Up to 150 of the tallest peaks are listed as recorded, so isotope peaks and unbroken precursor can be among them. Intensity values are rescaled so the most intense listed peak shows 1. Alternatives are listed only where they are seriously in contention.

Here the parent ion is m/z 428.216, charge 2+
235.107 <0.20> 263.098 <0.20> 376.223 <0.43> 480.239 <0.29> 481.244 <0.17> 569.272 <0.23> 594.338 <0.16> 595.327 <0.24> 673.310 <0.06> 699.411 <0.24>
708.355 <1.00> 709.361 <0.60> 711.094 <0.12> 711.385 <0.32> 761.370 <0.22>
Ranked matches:
1. FDIDFAK | 0.95
Chemical formula: C41H58N8O12; Monoisotopic mass: 854.4174 Da; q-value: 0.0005; Precursor neutral mass: 854.417 Da
Matched peaks:
- 480.239: y4
- 708.355: y6 +DI
- 263.098: b2 +FD
- 235.107: a2
- 481.244: y4 isotope
- 709.361: y6 isotope

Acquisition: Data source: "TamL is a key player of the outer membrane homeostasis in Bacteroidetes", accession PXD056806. The biological source of the sample is Flavobacterium johnsoniae. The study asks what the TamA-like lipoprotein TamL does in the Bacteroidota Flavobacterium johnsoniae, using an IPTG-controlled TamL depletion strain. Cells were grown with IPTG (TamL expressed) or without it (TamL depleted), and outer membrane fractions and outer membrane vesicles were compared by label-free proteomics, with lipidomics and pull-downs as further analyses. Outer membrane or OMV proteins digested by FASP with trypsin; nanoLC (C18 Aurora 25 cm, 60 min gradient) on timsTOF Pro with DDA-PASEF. Conditions of this sample: medium: CYE medium. The protein sample was treated with trypsin for digestion. Source instrument: timsTOF Pro.